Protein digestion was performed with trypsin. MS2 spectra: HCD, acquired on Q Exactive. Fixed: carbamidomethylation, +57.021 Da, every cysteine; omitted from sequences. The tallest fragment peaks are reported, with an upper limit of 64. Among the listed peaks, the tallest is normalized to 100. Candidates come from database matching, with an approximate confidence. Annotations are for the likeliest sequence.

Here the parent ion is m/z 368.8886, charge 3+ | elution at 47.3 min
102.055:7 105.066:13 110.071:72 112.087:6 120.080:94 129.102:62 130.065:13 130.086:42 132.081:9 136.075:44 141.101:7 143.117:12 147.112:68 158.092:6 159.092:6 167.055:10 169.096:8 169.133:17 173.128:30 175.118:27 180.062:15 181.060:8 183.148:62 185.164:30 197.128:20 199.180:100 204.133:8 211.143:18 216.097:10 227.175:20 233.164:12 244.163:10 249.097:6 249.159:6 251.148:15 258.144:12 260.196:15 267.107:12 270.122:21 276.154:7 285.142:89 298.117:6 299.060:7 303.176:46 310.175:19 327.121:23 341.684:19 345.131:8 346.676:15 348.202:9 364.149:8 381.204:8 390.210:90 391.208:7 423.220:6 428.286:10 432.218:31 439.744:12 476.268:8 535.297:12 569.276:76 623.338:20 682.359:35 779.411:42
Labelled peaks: E immonium at 102.055, H immonium at 110.071, R-NH3 immonium at 112.087, y(1)-NH3+ at 158.092, internal VP-CO at 169.133, y(1)+ at 175.118, internal PL-CO at 183.148, internal VP at 197.128, a(2)+ at 199.180, internal PL at 211.143, b(2)+ at 227.175, internal HE-H2O at 249.097, internal LH at 251.148, internal HE at 267.107, y(4)++ at 285.142, y(2)+ at 303.176, y(5)++ at 341.684, internal PLH at 348.202, y(6)-H2O++ at 381.204, y(6)++ at 390.210, y(3)+ at 432.218, y(7)++ at 439.744, y(4)+ at 569.276, y(5)+ at 682.359, y(6)+ at 779.411
Top hit: LIVPLHEQR [99%]
Modified residues: none
Elemental formula: C50H85N15O13
Calculated mass: 1103.6451 Da
Cleavages seen: 7 of 8
Order not shown by the fragments: none